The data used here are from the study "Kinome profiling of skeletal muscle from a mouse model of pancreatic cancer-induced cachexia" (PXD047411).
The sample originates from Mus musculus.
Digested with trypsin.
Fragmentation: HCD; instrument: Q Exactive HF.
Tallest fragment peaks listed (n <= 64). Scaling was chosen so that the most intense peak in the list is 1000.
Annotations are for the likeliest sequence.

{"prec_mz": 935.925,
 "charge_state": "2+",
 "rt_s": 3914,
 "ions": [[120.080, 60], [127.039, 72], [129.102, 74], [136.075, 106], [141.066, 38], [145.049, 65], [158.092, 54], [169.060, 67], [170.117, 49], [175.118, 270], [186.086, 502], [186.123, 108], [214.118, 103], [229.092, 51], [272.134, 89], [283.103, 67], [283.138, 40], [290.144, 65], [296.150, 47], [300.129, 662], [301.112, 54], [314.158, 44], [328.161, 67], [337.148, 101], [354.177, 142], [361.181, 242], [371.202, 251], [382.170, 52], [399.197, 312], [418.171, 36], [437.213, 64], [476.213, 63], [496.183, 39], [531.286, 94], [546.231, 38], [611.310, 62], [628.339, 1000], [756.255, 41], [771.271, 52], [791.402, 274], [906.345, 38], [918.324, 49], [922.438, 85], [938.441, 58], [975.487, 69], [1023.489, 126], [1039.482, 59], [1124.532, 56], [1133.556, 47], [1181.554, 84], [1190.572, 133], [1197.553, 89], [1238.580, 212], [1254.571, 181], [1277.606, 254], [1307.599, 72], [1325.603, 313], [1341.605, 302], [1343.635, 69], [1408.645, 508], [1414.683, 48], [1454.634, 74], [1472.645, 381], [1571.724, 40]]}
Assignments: 175.118 y(1) | 290.144 y(2) | 361.181 y(3) | 531.286 y(5) | 628.339 y(6) | 791.402 y(7) | 922.438 y(8) | 1023.489 y(9) | 1124.532 y(10) | 1181.554 y(11) | 1238.580 y(12) | 1325.603 y(13) | 1472.645 y(14) | 1571.724 y(15) | 186.086 b(2) | 300.129 b(3) | 399.197 b(4) | 546.231 b(5) | 611.310 y(6)-NH3 | 1307.599 y(13)-H2O | 1408.645 y(14)-CH4SO | 1454.634 y(14)-H2O | 169.060 b(2)-NH3 | 283.103 b(3)-NH3 | 382.170 b(4)-NH3 | 158.092 a(2) | 272.134 a(3) | 371.202 a(4) | 186.123 internal NV-CO | 214.118 internal NV | 229.092 internal NN | 328.161 internal NNV | 136.075 imm(Y)
ID: ANNVM[+15.9949]SGGTTMYPGIADR
Estimated confidence: firm, 99%
Theoretical neutral mass: 1869.8349 Da
Bonds covered: 15 of 17
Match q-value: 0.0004
Taxon: Mus musculus
Specificity: one end was not made by the enzyme